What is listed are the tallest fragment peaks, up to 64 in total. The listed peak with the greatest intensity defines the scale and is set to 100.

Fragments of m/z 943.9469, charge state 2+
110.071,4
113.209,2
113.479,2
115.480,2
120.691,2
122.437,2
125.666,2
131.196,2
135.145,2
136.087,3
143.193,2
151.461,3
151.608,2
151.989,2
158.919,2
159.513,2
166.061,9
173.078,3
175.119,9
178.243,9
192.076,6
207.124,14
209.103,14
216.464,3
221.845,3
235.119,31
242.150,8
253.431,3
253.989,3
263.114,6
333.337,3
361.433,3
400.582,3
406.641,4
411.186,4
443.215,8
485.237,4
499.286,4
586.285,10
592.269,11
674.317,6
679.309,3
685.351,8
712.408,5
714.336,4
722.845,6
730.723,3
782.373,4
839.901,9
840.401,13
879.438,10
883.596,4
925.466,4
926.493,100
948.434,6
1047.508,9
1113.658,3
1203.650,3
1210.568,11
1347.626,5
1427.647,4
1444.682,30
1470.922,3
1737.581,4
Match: AHPHPHYVLQDNSTDR
Est. probability: 99%
Mods: none
Monoisotopic mass: 1885.8820 Da
Matched intensity: 33%
Cleavages seen: 8 of 15
Precursor neutral mass: 1885.879 Da
Peaks accounted for:
110.07  immonium H
175.12  y1
209.10  b2
443.22  b4
592.27  y5
674.32  y11 2+
714.34  y12-NH3 2+
722.85  y12 2+
782.37  y13-H2O 2+
839.90  y14 2+
840.40  y14 2+ iso1
948.43  y8
1047.51  y9
1210.57  y10
1347.63  y11
1427.65  y12-NH3
1444.68  y12

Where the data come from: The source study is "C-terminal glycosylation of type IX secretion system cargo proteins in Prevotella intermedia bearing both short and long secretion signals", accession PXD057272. Sample: Prevotella intermedia ATCC 25611 = DSM 20706. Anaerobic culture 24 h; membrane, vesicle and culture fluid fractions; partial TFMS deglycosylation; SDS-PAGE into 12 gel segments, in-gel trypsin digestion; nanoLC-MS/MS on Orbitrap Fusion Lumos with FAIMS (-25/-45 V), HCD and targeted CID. Sample conditions: strain: ATCC 25611; medium: brain-heart infusion and tryptic soy broth with hemin, vitamin K and cysteine; time: 24 h growth. Digestion was done with trypsin. Acquisition instrument: Orbitrap Fusion Lumos.